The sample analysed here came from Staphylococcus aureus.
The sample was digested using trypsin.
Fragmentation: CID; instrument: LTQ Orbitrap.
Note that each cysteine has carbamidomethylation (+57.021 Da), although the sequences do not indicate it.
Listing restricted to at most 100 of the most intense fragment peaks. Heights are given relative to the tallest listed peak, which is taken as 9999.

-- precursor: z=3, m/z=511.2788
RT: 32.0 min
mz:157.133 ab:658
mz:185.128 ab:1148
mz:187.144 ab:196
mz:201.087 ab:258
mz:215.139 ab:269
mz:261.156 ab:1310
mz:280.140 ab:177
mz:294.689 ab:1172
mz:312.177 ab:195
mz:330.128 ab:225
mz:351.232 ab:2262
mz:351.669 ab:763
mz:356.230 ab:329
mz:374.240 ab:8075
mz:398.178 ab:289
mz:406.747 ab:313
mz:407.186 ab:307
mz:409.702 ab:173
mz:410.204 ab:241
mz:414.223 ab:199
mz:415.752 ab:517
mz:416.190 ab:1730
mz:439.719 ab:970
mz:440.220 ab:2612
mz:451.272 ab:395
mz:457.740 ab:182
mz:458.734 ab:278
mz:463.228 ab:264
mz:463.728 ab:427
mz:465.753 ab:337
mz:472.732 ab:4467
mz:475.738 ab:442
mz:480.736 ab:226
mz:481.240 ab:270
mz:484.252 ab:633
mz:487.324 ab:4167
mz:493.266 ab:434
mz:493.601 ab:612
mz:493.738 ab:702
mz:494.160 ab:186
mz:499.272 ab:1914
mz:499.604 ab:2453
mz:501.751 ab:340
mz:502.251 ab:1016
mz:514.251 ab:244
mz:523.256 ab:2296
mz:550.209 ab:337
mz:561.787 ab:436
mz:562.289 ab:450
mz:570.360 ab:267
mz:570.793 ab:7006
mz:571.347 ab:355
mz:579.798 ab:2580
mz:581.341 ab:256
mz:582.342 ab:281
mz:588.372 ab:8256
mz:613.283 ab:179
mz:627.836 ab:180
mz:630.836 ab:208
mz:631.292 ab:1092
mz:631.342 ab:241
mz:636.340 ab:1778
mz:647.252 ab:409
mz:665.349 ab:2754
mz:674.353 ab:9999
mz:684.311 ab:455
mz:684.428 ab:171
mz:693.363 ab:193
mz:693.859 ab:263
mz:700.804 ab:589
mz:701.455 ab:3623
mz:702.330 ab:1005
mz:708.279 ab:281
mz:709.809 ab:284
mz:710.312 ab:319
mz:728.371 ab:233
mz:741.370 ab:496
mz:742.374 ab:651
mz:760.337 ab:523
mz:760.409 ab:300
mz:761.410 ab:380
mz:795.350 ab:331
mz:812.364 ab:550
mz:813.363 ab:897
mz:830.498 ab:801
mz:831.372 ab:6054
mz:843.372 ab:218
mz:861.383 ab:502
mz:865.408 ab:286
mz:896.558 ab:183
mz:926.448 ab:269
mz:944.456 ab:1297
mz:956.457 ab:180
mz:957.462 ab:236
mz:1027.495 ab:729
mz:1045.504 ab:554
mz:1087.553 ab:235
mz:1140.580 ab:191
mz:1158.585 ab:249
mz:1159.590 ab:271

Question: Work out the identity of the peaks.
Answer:
  261.156 y2 +NK
  374.240 y3 +I
  487.324 y4 +L
  588.372 y5 +T
  294.689 y5^2
  701.455 y6 +I
  351.232 y6^2
  830.498 y7 +E
  415.752 y7^2
  451.272 y8^2 +A
  630.836 y11^2 +TEE
  674.353 y12^2 +S
  185.128 b2 +AI
  502.251 b5 +STE
  631.292 b6 +E
  702.330 b7 +A
  831.372 b8 +E
  944.456 b9 +I
  1045.504 b10 +T
  1158.585 b11 +L
  356.230 y3-H2O
  570.360 y5-H2O
  571.347 y5-NH3
  684.428 y6-NH3
  406.747 y7-H2O^2
  665.349 y12-H2O^2
  613.283 b6-H2O
  813.363 b8-H2O
  926.448 b9-H2O
  1027.495 b10-H2O
  1140.580 b11-H2O
  157.133 a2
  187.144 int(IT-CO)
  201.087 int(EA)
  215.139 int(IT)
  330.128 int(EEA)
  631.342 y11^2 M+1
  1159.590 b11 M+1

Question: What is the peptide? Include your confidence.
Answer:
  AISTEEAEITLINK | 99%

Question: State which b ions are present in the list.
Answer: b2, b5, b6, b7, b8, b9, b10 and b11.

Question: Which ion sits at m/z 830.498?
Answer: The peak at m/z 830.498 is assigned to y7, which represents the last 7 residues (EITLINK), charge 1+.

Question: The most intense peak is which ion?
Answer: That peak, m/z 674.353, is y12^2: the last 12 residues (STEEAEITLINK), charge 2+.